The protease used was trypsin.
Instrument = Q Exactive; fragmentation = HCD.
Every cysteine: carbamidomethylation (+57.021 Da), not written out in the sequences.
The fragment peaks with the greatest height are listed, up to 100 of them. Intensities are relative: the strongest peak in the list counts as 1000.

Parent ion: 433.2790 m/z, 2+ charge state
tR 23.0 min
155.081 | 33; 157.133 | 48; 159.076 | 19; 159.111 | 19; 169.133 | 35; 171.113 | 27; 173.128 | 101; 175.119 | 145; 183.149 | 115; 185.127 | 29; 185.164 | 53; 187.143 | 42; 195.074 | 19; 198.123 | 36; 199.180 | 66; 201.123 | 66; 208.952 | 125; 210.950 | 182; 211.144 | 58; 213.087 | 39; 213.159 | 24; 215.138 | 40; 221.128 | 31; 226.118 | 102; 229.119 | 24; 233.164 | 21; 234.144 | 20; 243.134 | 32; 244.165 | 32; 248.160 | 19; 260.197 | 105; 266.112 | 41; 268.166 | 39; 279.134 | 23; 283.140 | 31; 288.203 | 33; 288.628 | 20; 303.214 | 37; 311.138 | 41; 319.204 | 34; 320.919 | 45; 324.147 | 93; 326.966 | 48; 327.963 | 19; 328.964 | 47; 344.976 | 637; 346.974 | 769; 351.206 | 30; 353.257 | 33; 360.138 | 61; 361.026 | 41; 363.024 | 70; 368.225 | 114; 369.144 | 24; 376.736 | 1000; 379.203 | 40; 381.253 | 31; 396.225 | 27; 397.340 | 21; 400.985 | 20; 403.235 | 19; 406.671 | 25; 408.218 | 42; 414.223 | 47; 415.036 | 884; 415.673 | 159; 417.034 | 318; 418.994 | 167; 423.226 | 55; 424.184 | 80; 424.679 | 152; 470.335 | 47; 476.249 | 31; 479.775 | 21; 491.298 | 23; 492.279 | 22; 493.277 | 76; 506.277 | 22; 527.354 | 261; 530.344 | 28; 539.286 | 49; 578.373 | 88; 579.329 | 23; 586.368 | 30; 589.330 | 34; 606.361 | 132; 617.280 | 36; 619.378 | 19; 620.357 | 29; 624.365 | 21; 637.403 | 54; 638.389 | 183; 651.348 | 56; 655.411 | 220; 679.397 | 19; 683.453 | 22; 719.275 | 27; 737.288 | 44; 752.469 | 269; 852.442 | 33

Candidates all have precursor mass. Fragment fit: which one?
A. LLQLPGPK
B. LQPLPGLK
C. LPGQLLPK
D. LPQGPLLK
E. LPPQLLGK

Candidate D, LPQGPLLK. Matching b and y ions: 3 for A, 5 for B, 8 for C, 10 for D and 4 for E.

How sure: 99%
Peak assignments: 260.20 y2 | 470.34 y4 | 527.35 y5 | 655.41 y6 | 752.47 y7 | 376.74 y7(2+) | 211.14 b2 | 396.23 b4 | 493.28 b5 | 606.36 b6 | 638.39 y6-NH3 | 368.23 y7-NH3(2+) | 379.20 b4-NH3 | 476.25 b5-NH3 | 589.33 b6-NH3 | 183.15 a2 | 268.17 int(GPL) | 283.14 int(PQG) | 381.25 int(GPLL)